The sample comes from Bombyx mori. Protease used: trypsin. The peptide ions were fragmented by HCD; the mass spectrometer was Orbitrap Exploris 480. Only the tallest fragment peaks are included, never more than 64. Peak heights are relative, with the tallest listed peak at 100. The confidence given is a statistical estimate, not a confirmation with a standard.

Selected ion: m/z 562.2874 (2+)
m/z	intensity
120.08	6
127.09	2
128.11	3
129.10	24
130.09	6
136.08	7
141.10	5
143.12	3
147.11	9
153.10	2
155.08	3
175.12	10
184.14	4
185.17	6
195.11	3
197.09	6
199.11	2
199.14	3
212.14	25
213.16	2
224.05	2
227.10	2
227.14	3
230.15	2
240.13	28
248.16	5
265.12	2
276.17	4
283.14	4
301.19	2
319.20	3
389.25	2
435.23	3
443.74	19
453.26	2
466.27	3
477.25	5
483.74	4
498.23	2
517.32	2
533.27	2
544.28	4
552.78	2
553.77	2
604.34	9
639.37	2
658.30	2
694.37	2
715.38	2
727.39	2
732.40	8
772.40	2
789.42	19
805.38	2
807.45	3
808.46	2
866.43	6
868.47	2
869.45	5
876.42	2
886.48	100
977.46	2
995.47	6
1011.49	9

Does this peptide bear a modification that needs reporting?
No.

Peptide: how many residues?
A total of 10 residues.

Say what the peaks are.
120.08  immonium F
129.10  y_1-H2O
130.09  y_1-NH3
147.11  y_1
230.15  a_2
240.13  b_2-H2O
248.16  y_2
301.19  y_3-H2O
319.20  y_3
466.27  y_4
498.23  y_9²⁺
553.77  prec-NH3²⁺
658.30  b_6
694.37  y_6
805.38  b_7
866.43  y_8
876.42  b_8
977.46  b_9
995.47  y_9

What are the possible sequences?
KEGDDIFATK
Estimated confidence: almost certain
Other candidates: none

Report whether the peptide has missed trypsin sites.
No cut occurred after K1, so the count is 1.

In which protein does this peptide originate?
Large ribosomal subunit protein eL6 (A0A8R2C754), residues 209 to 218; it is shared, with other genes numbering 1.

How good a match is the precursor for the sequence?
The theoretical value, m/z 562.2851, yields a relative error of +4.0 ppm.

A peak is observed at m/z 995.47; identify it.
The peak at m/z 995.47 belongs to y_9, i.e. the last 9 residues (EGDDIFATK), charge 1+.